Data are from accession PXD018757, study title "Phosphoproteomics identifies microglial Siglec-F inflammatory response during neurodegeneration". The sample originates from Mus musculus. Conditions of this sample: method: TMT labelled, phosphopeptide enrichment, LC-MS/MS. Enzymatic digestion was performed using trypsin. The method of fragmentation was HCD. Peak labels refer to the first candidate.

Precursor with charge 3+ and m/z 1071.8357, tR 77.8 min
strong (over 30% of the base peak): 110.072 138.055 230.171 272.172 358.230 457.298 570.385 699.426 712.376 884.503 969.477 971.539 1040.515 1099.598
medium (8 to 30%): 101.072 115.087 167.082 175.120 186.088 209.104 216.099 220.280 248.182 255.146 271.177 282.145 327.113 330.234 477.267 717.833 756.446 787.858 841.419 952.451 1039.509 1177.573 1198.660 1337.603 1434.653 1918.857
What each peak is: 175.120 [y_1 +R]; 272.172 [y_2 +P]; 712.376 [y_6]; 841.419 [y_7 +E]; 969.477 [y_8 +Q]; 1040.515 [y_9 +A]; 1177.573 [y_10 +H]; 1337.603 [y_11 +C[Carbamidomethyl]]; 1434.653 [y_12 +P]; 717.833 [y_12²⁺]; 358.230 [b_1 +[TMT6plex]-Q]; 457.298 [b_2 +V]; 570.385 [b_3 +L]; 699.426 [b_4 +E]; 756.446 [b_5 +G]; 884.503 [b_6 +Q]; 971.539 [b_7 +S]; 1099.598 [b_8 +Q]; 1198.660 [b_9 +V]; 255.146 [y_2-NH3]; 952.451 [y_8-NH3]; 787.858 [y_14-H3PO4²⁺]; 330.234 [a_1]; 186.088 [internal GQ]; 209.104 [internal HA]; 216.099 [internal QS]; 101.072 [imm Q]; 110.072 [imm H]; 230.171 [intact tag]
Proposed peptides: {"[TMT6plex]-QVLEGQSQVVEDAS[Phospho]PC[Carbamidomethyl]HAQEPQSQPR": "99%"}
Modifications: a TMT 6/10/11-plex tag on the N-terminus, phosphorylation on S14 and carbamidomethylation on C16
Precursor mass error: +2.9 ppm
Share of listed intensity explained: 87%
Bond coverage: 18 of 25
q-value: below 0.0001
Residues the ladder does not order: V10-S14, P21-Q24